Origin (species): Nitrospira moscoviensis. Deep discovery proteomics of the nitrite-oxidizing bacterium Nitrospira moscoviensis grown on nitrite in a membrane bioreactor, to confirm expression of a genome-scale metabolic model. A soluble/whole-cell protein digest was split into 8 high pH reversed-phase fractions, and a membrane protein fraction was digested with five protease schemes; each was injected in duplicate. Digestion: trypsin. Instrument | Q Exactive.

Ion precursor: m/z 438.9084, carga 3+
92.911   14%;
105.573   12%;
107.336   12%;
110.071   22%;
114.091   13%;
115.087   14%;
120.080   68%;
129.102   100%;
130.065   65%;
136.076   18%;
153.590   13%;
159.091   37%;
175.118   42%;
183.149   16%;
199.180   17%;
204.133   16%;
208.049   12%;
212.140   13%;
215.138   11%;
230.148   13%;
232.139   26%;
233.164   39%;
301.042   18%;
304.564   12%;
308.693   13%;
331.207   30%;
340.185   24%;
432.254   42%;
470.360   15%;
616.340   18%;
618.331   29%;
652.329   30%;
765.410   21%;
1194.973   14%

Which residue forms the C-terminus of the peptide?
R, arginine.

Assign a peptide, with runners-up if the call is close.
TKPLEQWTVGR - firm

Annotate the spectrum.
| m/z | ion |
|---|---|
| 175.118 | y1 +R |
| 232.139 | y2 +G |
| 331.207 | y3 +V |
| 432.254 | y4 +T |
| 618.331 | y5 +W |
| 230.148 | b2 +TK |
| 212.140 | b2-H2O |
| 340.185 | internal PLE |
| 159.091 | immonium W |